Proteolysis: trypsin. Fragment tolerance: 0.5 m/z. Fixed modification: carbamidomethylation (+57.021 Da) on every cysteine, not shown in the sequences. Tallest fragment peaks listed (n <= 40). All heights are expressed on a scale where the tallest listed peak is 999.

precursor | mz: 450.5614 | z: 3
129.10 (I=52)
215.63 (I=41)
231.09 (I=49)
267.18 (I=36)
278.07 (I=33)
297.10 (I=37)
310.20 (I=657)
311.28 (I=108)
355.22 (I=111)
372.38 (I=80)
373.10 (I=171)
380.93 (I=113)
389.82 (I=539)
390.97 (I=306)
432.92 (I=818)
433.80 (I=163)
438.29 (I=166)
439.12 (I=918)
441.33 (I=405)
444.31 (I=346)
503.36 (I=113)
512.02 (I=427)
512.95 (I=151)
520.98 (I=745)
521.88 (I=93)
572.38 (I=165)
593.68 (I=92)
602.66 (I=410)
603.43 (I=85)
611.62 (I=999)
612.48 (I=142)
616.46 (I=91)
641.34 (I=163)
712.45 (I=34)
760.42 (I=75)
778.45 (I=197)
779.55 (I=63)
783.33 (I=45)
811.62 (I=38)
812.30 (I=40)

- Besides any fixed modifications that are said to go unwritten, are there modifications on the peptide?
  No, none.

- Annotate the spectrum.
    310.20 y2 +YK
  439.12 y3 +E
  641.34 y5 +SD
  389.82 y6++ +H
  611.62 y10++
  444.31 b4
  572.38 b5 +K
  355.22 b6++ +H
  520.98 b9++ +SDE
  602.66 b10++ +Y
  129.10 y1-H2O
  760.42 y6-H2O
  380.93 y6-H2O++
  778.45 y6 or b7-H2O

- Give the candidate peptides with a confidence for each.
  KTVDKHSDEYK
Estimated probability: 99%